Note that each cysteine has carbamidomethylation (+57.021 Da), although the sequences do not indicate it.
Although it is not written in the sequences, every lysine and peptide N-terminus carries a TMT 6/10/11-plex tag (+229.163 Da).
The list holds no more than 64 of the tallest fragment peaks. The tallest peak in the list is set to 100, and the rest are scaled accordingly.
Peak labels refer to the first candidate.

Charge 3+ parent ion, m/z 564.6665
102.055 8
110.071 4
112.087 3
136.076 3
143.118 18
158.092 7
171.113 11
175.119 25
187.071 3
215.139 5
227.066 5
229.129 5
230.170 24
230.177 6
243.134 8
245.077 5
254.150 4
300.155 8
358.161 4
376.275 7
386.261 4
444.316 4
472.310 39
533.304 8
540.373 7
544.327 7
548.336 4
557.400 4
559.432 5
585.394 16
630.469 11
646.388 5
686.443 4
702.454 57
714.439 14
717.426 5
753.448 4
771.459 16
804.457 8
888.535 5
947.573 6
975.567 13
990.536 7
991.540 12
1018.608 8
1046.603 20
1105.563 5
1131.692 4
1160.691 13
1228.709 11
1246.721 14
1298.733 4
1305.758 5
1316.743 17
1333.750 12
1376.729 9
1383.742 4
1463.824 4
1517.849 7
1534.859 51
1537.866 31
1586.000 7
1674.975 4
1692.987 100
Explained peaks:
| m/z | ion |
|---|---|
| 112.087 | Imm-R-NH3 |
| 158.092 | y1-NH3 |
| 175.119 | y1 |
| 229.129 | y2-NH3 |
| 230.170 | tag ion |
| 533.304 | y5 |
| 559.432 | a1 |
| 646.388 | y6 |
| 702.454 | b2 |
| 717.426 | y7 |
| 804.457 | y8 |
| 888.535 | b3 |
| 947.573 | a4 |
| 975.567 | b4 |
| 990.536 | y9 |
| 1018.608 | a5 |
| 1046.603 | b5 |
| 1105.563 | y10 |
| 1228.709 | b7-H2O |
| 1246.721 | b7 |
| 1305.758 | a8 |
| 1333.750 | b8 |
Rank 1: KDWSALSSLAR 99%
Modifications: only the fixed ones
Elemental formula: C70[13C]8H128N18[15N]2O21
Calculated mass: 1690.9772 Da
Mass error: +0.3 ppm
Explained intensity: 34%
Backbone bonds with an ion: 9 of 10
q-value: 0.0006
Protein: Ladinin-1 (LAD1, O00515)
Protein positions: 6-16
Precursor neutral mass: 1690.978 Da
Residues whose order the peaks leave open: L9-A10

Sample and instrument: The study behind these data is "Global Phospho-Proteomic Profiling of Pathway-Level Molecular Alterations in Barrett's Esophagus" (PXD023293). The specimen is from Homo sapiens. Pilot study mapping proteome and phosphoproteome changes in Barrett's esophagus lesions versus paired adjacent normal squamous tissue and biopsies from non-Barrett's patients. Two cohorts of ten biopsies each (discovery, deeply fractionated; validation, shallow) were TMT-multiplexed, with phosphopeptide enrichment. Enzyme: trypsin. The instrument in this experiment was Q Exactive HF-X. Multiply charged fragments may be listed at their singly charged m/z, since the data were charge-deconvoluted.